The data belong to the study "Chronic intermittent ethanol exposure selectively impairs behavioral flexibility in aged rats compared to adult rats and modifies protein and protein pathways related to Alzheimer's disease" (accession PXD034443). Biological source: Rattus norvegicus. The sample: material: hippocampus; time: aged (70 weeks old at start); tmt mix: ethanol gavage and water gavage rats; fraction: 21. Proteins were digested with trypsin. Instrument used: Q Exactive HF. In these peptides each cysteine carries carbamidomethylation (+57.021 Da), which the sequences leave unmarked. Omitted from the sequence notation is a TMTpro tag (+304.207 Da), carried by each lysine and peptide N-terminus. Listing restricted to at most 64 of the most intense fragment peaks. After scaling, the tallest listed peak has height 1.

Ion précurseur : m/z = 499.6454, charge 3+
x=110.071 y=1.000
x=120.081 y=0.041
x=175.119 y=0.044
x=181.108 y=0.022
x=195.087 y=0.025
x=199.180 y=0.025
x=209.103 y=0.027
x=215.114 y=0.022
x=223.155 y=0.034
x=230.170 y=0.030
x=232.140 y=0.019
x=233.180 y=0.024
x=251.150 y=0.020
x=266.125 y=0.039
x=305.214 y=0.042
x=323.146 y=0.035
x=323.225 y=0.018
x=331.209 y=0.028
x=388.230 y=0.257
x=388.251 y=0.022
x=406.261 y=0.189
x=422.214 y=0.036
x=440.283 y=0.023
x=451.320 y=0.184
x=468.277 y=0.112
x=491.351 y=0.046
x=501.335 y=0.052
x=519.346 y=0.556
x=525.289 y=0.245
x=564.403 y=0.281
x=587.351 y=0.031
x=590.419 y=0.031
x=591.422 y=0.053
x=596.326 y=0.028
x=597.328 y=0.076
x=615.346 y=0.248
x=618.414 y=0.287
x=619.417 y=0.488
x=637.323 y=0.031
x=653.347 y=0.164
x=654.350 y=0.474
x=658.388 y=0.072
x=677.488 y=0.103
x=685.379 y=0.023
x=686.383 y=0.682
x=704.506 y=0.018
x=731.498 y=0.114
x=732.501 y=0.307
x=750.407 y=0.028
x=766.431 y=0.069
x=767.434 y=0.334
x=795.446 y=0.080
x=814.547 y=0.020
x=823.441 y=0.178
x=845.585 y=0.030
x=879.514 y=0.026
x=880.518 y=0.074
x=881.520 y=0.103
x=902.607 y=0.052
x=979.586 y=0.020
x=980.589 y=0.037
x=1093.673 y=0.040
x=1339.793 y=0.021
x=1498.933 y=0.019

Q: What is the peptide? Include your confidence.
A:
1) TLVLLGAHGVGR 0.99

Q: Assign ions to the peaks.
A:
mz,ion
175.119,y1+ +R
232.140,y2+ +G
331.209,y3+ +V
388.230,y4+ +G
525.289,y5+ +H
596.326,y6+ +A
653.347,y7+ +G
766.431,y8+ +L
879.514,y9+ +L
406.261,b1+ +T
519.346,b2+ +L
618.414,b3+ +V
731.498,b4+ +L
215.114,y2-NH3+
501.335,b2-H2O+
491.351,a2+
590.419,a3+
181.108,internal-AH-CO
195.087,internal-HG
209.103,internal-AH
266.125,internal-GAH
323.146,internal-GAHG
110.071,immonium H
305.214,tag ion

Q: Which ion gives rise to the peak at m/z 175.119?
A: m/z 175.119 = y1+; the last residue (R), charge 1+.

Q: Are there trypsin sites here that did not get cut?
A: None.

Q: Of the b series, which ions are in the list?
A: b1, b2, b3 and b4.

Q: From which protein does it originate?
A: Peripheral plasma membrane protein CASK (Cask, Q62915), residues 724 to 735.